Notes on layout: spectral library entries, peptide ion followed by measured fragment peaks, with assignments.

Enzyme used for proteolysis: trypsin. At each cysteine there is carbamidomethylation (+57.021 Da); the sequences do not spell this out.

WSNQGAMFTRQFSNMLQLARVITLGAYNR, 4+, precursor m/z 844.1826
3187.616 (998) y28
3170.616 (304) y28-NH3
3100.599 (749) y27
3084.578 (47)
2986.570 (216) y26
2969.534 (154) y26-NH3
2859.487 (1000)
2800.449 (168)
2731.425 (207)
2599.389 (176) y22
2583.325 (70)
1920.060 (122) y17
1474.832 (55) y13
1363.605 (93)
1360.202 (22)
1329.764 (35) y12-NH3
1291.694 (32) y22-NH3^2+
1276.590 (32)
1268.653 (28)
1218.635 (32)
1211.606 (24)
1197.654 (26)
1098.576 (57)
1098.096 (29) y19^2+
1067.204 (103) b28^3+
1063.233 (118) y28^3+
1035.533 (85)
1028.531 (60)
1023.508 (28)
1019.620 (30)
1006.562 (89) y9
996.851 (186)
953.508 (218) y25^3+
948.492 (84)
937.501 (28)
935.164 (89)
918.459 (27)
912.151 (34)
910.815 (80) y23^3+
907.503 (88) y8
905.791 (27)
905.485 (25)
876.429 (24)
860.482 (33)
818.445 (74)
794.968 (55)
794.422 (71) y7
784.428 (34) y20^3+
580.280 (81) y5
551.312 (34)
459.294 (29)
388.157 (24) b3
370.152 (35) b3-H2O
358.136 (35)
289.186 (27)
285.155 (102)
274.118 (36) b2
272.134 (31) y2-NH3
257.092 (69)
249.160 (107)
246.124 (32) a2
244.092 (61)
243.109 (59) int NQ
242.148 (29) int LQ
Certainty: 99%

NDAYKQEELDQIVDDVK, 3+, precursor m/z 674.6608
1725.560 (87)
1723.853 (84)
1025.451 (94)
978.429 (130)
849.373 (77) b7
799.423 (125) y7-NH3
688.388 (339) y6
575.306 (1000) y5
482.201 (70)
476.240 (163) y4
443.218 (58)
357.176 (103) int LDQ
330.130 (110) int VDD
301.114 (360) b3
294.144 (103)
292.165 (57) int YK
273.135 (128)
261.127 (125)
246.181 (536) y2
244.093 (222) int DQ
243.136 (86) int EL
240.134 (63)
239.082 (52)
230.077 (486) b2
213.159 (59) int IV
207.113 (61)
202.082 (124) a2
202.065 (55)
201.123 (97)
185.165 (53) int IV-CO
185.055 (78)
184.072 (56)
175.119 (204)
173.129 (69)
170.665 (45)
159.092 (159)
157.134 (49)
157.061 (58)
148.841 (36)
147.113 (431) y1
143.119 (132)
Certainty: 99%